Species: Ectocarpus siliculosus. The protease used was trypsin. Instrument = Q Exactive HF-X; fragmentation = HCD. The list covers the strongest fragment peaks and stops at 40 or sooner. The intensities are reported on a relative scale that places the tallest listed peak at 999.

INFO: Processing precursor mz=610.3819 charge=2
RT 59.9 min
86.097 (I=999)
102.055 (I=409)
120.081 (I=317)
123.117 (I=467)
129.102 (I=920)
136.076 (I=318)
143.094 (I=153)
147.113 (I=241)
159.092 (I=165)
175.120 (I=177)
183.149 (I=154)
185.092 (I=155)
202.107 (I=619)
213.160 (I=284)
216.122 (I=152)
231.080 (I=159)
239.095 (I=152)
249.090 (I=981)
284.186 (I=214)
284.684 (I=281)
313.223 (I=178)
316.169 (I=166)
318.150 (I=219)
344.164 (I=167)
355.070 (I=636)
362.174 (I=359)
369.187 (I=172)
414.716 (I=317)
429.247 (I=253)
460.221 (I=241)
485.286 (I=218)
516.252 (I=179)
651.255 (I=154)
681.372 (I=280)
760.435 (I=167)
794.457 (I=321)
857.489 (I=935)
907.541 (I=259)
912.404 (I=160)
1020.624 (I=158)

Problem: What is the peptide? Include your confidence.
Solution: KAIIIFVPYR
Probability: 99%

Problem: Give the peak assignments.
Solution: {"175.120": "y1", "681.372": "y5", "794.457": "y6", "907.541": "y7", "1020.624": "y8", "313.223": "b3", "86.097": "Imm-L/I", "120.081": "Imm-F", "136.076": "Imm-Y"}

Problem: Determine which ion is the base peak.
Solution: At m/z 86.097: Imm-L/I, corresponding to the immonium ion of leucine or isoleucine.

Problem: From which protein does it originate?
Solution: 40S ribosomal protein S7 (Esi_0055_0017, D7G463), residues 577 to 586.

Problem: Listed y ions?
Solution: y1, y5, y6, y7 and y8.

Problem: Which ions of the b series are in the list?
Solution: b3.